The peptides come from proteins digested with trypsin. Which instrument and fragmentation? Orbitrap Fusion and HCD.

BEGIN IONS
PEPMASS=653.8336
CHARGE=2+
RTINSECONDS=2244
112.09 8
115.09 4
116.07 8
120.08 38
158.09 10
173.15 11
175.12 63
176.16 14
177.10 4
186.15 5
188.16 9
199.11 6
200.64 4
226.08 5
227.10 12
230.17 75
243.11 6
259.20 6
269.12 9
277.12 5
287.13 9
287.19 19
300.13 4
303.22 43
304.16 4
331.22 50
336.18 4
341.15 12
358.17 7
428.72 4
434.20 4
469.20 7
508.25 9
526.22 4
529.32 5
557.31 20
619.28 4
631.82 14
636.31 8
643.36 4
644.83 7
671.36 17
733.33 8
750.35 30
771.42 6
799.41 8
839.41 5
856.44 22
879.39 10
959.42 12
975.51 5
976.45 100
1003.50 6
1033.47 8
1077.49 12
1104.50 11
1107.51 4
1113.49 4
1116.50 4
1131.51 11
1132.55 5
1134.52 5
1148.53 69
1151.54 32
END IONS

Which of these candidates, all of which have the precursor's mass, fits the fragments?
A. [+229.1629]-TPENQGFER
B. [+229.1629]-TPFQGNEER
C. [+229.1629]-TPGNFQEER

Answer: A

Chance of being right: 99%
Fragment ions: 112.09: imm. R-NH3; 120.08: imm. F; 158.09: y1-NH3; 175.12: y1; 199.11: PE-CO internal; 227.10: PE internal; 230.17: cleaved tag; 243.11: NQ internal; 277.12: FE internal; 287.13: y2-NH3; 300.13: NQG internal; 303.22: a1; 304.16: y2; 331.22: b1; 341.15: PEN internal; 434.20: y3-NH3; 469.20: PENQ internal; 508.25: y4; 526.22: PENQG internal; 529.32: a3; 557.31: b3; 619.28: y5-NH3; 636.31: y5; 643.36: a4; 644.83: precursor-H2O++; 671.36: b4; 733.33: y6-NH3; 750.35: y6; 771.42: a5; 799.41: b5; 839.41: b6-NH3; 856.44: b6; 879.39: y7; 959.42: y8-NH3; 975.51: a7; 976.45: y8; 1003.50: b7; 1132.55: b8